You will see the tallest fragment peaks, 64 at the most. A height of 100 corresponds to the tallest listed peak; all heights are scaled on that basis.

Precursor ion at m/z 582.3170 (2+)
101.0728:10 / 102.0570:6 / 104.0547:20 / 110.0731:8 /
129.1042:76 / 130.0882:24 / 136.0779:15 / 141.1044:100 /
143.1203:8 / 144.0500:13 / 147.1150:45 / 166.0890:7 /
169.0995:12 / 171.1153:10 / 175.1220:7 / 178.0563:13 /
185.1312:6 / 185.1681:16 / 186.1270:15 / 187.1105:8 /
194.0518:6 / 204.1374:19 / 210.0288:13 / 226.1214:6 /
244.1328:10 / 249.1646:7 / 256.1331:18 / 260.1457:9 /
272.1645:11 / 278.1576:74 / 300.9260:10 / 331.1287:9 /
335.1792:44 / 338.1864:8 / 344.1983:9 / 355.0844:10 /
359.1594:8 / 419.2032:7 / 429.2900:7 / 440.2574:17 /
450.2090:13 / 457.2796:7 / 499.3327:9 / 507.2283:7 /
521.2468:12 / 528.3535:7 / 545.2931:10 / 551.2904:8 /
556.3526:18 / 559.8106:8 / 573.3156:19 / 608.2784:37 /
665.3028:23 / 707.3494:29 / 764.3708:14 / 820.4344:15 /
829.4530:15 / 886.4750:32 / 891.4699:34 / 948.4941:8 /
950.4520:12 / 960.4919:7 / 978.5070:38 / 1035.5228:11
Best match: (cam)-KSALVSAGDMK
Match probability: 0.80
Other candidates: K(cam)SALVSAGDMK 0.10
Too few site-determining ions to place the modification firmly.
Precursor neutral mass: 1162.619 Da
Identified fragments, taking the likeliest candidate: imm M at 104.05, y1-H2O at 129.10, y1-NH3 at 130.09, y1 at 147.12, int(VS-H2O) at 169.10, int(AL) at 185.13, b1 at 186.13, int(VS) at 187.11, b2-NH3 at 256.13, y2-H2O at 260.15, int(SAL) at 272.16, y2 at 278.16, int(SAGD) at 331.13, b3 at 344.20, a4 at 429.29, b4-NH3 at 440.26, y4 at 450.21, b4 at 457.28, y5 at 521.25, b5 at 556.35, precursor-H2O^2+ at 573.32, y6 at 608.28, y7 at 707.35, y8 at 820.43, b9 at 886.48, y9 at 891.47, y10-H2O at 960.49, y10 at 978.51

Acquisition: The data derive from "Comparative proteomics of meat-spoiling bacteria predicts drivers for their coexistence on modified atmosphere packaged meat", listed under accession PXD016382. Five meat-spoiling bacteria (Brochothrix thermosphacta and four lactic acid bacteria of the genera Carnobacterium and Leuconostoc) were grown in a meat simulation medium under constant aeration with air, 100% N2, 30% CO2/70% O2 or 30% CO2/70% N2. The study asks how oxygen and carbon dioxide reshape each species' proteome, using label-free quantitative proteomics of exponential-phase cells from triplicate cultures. Sample details: material: bacterial cells; medium: meat simulation medium; time: exponential growth phase. Cleaved with trypsin. MS2 spectra: HCD, acquired on Q Exactive HF-X.